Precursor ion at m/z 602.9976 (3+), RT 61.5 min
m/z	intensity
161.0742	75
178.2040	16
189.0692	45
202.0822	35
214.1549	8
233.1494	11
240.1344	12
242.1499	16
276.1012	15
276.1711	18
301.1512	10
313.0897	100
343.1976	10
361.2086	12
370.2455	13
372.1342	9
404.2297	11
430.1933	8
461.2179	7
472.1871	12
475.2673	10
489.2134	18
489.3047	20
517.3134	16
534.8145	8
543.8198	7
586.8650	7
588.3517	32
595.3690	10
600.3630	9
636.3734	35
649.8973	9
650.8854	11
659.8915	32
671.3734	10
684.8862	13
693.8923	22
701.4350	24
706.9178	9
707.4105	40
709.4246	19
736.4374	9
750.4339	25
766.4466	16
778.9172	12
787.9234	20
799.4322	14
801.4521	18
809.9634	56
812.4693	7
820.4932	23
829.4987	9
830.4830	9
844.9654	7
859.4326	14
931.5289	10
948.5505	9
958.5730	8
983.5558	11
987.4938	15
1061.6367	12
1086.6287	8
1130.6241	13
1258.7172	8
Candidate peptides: {"GMSNVEKIQLAFKQIT": "99%"}
Modified residues: none; Elemental formula: C80H135N21O24S; Explained intensity: 64%; Bond coverage: 13 of 15; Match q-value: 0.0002; From protein: Uncharacterized protein (LOC112291799, A0A2K1JIX3); Residues: 24-39; Taxon: Physcomitrium patens; Measured neutral mass: 1805.971 Da
What each peak is: 233.1494 y2; 361.2086 y3; 489.3047 y4; 636.3734 y5; 707.4105 y6; 820.4932 y7; 948.5505 y8; 1061.6367 y9; 595.3690 y10(2+); 659.8915 y11(2+); 709.4246 y12(2+); 766.4466 y13(2+); 809.9634 y14(2+); 189.0692 b2; 276.1012 b3; 489.2134 b5; 859.4326 b8; 987.4938 b9; 787.9234 b14(2+); 343.1976 y3-H2O; 931.5289 y8-NH3; 650.8854 y11-H2O(2+); 801.4521 y14-NH3(2+); 372.1342 b4-H2O; 472.1871 b5-NH3; 778.9172 b14-H2O(2+); 161.0742 a2; 461.2179 a5; 202.0822 SN internal; 214.1549 IQ-CO internal; 242.1499 IQ internal; 276.1711 FK internal; 301.1512 SNV internal; 370.2455 KIQ internal; 404.2297 FKQ internal; 430.1933 SNVE internal; 475.2673 AFKQ internal; 517.3134 FKQI internal

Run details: Sample species: Physcomitrium patens. Peptidomic mass spectrometry of the moss Physcomitrella patens was used to validate translation of small open reading frames predicted in long non-coding RNAs. The experiment did not involve protease digestion of the sample. The measurements used Q Exactive HF as the mass spectrometer and HCD for fragmentation.